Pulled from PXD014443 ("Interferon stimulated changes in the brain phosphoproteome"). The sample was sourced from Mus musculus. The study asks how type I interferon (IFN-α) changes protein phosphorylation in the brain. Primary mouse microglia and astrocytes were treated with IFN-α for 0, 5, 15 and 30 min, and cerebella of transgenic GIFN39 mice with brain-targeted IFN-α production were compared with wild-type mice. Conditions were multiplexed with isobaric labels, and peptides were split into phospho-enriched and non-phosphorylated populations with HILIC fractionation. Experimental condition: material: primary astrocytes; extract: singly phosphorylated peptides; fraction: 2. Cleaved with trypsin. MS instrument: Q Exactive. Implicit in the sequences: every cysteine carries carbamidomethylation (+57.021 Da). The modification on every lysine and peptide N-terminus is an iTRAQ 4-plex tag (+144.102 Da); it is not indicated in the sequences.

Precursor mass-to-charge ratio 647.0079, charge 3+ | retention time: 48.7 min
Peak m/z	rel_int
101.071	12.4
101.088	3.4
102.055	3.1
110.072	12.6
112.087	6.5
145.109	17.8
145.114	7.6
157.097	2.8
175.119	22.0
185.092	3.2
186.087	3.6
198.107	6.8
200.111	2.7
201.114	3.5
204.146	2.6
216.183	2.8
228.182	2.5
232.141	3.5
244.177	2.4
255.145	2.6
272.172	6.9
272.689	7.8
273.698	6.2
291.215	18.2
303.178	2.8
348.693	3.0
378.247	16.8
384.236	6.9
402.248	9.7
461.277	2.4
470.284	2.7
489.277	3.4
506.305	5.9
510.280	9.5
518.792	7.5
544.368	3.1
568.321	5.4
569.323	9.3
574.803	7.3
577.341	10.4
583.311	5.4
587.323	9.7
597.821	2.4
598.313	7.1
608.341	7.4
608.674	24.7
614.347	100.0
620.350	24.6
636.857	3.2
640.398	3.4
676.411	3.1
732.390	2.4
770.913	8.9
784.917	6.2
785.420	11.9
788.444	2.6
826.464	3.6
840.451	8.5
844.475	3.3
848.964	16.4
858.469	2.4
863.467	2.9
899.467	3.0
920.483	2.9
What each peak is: 291.215 = y1 | 378.247 = y2 | 506.305 = y3 | 577.341 = y4 | 676.411 = y5 | 920.483 = y7 | 587.323 = y9(2+) | 636.857 = y10(2+) | 489.277 = y3-NH3 | 770.913 = y13-H3PO4(2+) | 569.323 = b4-H3PO4 | 461.277 = b7-H3PO4(2+) | 518.792 = b8-H3PO4(2+) | 583.311 = b9-H3PO4(2+) | 732.390 = b12-H3PO4(2+) | 614.347 = precursor-H3PO4(3+) | 101.071 = immonium Q | 102.055 = immonium E | 112.087 = immonium R-NH3 | 145.109 = intact tag
Candidate: RAQS[Phospho]VPRDEVAQSK
Match confidence: 0.99
Elemental formula: C72[13C]6H136N25[15N]2O28P | Theoretical neutral mass: 1937.9928 Da | Mass error: +4.7 ppm | Explained intensity: 47% | Bond coverage: 8 of 13 | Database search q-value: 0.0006 | From protein: Ankyrin repeat domain-containing protein 6 (Ankrd6, Q69ZU8) | Organism: Mus musculus | Order not fixed by the main ion series: R1-S4, P6-R7, D8-E9